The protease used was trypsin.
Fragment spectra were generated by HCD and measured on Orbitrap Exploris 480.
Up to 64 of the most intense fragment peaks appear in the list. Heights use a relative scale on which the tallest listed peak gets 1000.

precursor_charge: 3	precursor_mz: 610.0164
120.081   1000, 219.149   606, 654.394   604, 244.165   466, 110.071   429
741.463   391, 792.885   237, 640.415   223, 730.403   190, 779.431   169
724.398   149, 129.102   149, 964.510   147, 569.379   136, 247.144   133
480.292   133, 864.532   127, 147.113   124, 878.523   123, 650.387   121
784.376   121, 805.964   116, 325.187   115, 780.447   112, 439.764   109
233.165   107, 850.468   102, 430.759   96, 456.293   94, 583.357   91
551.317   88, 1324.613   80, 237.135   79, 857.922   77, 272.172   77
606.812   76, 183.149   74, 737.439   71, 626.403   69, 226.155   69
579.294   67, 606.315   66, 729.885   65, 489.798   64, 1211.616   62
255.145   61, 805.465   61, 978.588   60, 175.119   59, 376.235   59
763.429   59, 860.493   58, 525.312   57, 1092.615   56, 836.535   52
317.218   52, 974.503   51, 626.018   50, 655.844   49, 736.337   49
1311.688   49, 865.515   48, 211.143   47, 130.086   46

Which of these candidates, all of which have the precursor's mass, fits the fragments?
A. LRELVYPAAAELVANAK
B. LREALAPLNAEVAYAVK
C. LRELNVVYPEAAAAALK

B, which is LREALAPLNAEVAYAVK.

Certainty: almost certain
Annotation:
129.102: y1-H2O
130.086: y1-NH3
147.113: y1
317.218: y3
325.187: internal-PLN
525.312: b10 2+
551.317: y5
583.357: b5
626.403: a6
650.387: y6
654.394: b6
779.431: y7
836.535: a8
850.468: y8
864.532: b8
964.510: y9
Apparently also in the isolation window: FVEALHQHGPLLDVHTALAIPR (4+, m/z 609.34): y1 175.119, b2 247.144, y2 272.172, y4 456.293, y5 569.379, y6 640.415, y7 741.463, y8 878.523, y10 1092.615